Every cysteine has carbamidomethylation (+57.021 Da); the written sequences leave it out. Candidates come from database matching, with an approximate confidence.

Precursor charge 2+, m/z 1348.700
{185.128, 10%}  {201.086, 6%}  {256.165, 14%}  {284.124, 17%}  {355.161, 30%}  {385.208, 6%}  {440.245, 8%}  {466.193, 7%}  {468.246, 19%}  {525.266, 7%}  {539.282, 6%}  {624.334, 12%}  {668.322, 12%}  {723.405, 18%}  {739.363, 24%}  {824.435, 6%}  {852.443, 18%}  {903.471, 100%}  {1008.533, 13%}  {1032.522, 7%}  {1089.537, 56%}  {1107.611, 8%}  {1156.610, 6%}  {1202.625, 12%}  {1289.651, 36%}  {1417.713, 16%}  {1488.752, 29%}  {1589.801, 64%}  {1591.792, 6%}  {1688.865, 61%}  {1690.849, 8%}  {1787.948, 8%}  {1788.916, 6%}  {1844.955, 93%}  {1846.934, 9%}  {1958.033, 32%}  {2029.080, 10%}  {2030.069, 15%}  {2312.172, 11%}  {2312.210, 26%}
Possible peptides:
* ALAEPGEAIGVVTAQSIGEPGTQMTLR - very high, 99%
Modifications: none
Molecular formula: C115H194N32O40S
Theoretical neutral mass: 2695.3851 Da
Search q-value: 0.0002
Source protein: Multifunctional fusion protein (rpoA, A0A060HJ87)
Protein's organism: Nitrososphaera viennensis
Order not shown by the fragments: A1-L2, P5-G6, P20-R27
What each peak is: y_8 at 903.471, y_18 at 1844.955, y_15 at 1589.801, y_16 at 1688.865, y_10 at 1089.537, y_12 at 1289.651, y_19 at 1958.033, internal AEPG at 355.161, y_14 at 1488.752, y_23 at 2312.210, b_8 at 739.363, internal PGEAI at 468.246, b_9 at 852.443, internal EPG at 284.124, y_13 at 1417.713, y_20 isotope at 2030.069, b_3 at 256.165, b_11 at 1008.533, b_7 at 668.322, y_11 at 1202.625, y_20 at 2029.080, b_2 at 185.128, y_17 at 1787.948, b_12 at 1107.611, internal PGEAIG at 525.266, y_9 at 1032.522, internal AE at 201.086, b_6 at 539.282, y_23 2+ at 1156.610, b_4 at 385.208

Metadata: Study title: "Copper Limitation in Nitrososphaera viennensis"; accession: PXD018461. Organism of origin: Nitrososphaera viennensis EN76. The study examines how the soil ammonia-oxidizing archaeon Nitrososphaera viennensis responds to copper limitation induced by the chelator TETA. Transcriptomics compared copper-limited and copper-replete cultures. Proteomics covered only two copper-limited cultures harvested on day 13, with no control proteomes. Sample details: strain: EN76; material: cells; treatment: copper limitation (TETA chelator); time: 13 days; extract: TRIzol protein extract. Proteins were subjected to digestion with trypsin. MS used: Q Exactive Plus. Peaks come from MaxQuant's processed lists, in which most multiply charged fragments are given as 1+.